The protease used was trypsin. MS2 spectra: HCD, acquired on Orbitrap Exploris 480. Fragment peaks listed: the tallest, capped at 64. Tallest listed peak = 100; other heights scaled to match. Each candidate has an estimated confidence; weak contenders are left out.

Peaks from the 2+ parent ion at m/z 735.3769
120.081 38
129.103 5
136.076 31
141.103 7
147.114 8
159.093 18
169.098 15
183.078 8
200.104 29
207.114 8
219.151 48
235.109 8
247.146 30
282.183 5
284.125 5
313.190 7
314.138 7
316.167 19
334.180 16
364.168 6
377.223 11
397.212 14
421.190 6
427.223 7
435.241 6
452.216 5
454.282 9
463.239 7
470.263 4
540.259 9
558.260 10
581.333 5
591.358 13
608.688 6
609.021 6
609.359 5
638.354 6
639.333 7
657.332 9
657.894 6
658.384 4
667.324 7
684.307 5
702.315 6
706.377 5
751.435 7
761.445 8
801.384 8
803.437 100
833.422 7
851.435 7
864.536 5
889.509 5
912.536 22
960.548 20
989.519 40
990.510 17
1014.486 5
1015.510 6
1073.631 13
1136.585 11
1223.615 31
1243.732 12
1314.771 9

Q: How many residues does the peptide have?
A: 12 residues in total.

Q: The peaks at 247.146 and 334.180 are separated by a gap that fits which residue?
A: That is a gap of 87.034, so it matches serine (S) (residue mass 87.032).

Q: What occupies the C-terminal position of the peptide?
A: K (lysine).

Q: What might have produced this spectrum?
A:
- VFSFWPDTIMVK, probability 0.90

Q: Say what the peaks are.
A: immonium F at 120.08 | y1-H2O at 129.10 | y1 at 147.11 | immonium W at 159.09 | int. FS-CO at 207.11 | a2 at 219.15 | int. FS at 235.11 | b2 at 247.15 | int. PDT at 314.14 | b3-H2O at 316.17 | b3 at 334.18 | y3 at 377.22 | int. SFW at 421.19 | int. PDTI at 427.22 | b4-H2O at 463.24 | int. PDTIM at 558.26 | y5 at 591.36 | a5 at 639.33 | int. PDTIMV at 657.33 | b5 at 667.32 | y6 at 706.38 | y7 at 803.44 | y8 at 989.52 | y9 at 1136.59 | y10 at 1223.62
Another precursor seems to contribute: AQLPEGPASYVPALDLAGLIAQGHIHGLK (4+), giving b2 at 200.10 | b3 at 313.19 | y4 at 454.28 | y7 at 761.45 | b9 at 851.44 | y8 at 889.51 | y9 at 960.55 | y10 at 1073.63 | y12 at 1243.73 | y13 at 1314.77